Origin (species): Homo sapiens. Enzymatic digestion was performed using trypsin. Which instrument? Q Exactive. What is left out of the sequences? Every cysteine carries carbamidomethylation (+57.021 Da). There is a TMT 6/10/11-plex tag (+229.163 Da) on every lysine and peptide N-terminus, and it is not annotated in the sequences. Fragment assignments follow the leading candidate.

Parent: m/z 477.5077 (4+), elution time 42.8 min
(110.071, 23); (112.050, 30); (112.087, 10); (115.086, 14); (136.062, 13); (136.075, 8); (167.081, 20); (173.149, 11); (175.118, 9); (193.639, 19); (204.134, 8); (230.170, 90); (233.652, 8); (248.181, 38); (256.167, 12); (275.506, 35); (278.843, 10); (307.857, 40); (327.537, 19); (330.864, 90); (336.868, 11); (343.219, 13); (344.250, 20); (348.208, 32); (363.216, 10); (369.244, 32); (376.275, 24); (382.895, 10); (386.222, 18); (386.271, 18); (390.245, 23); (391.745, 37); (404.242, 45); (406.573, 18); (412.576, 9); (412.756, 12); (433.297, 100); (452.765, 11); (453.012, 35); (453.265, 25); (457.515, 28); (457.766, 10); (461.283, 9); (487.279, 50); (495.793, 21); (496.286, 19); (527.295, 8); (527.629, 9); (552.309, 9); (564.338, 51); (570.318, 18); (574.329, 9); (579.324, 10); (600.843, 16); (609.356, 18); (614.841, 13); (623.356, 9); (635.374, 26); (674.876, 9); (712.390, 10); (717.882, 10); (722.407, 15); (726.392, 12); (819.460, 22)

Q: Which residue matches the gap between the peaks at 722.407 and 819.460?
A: The spacing of 97.053 matches proline (P), whose residue mass is 97.053.

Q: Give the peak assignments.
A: y1 +K 376.28 | y2 +G 433.30 | y3 +M 564.34 | y4 +A 635.37 | y5 +S 722.41 | y6 +P 819.46 | b1 +R 386.27 | b1++ 193.64 | b6++ 412.76 | b6+++ 275.51 | b7++ +P 461.28 | b7+++ 307.86 | y13-H3PO4++ 712.39 | b2-NH3++ 233.65 | b6-NH3++ 404.24 | b7-NH3++ 452.77 | b8-H3PO4++ 495.79 | b11-H3PO4++ 623.36 | precursor-H3PO4++++ 453.01 | imm R-NH3 112.09 | whole tag 230.17 | precursor-H3PO4++++ iso1 453.27

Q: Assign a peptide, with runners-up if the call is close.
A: RPAGGRPS[Phospho]PSAMGK
Estimated probability: 99%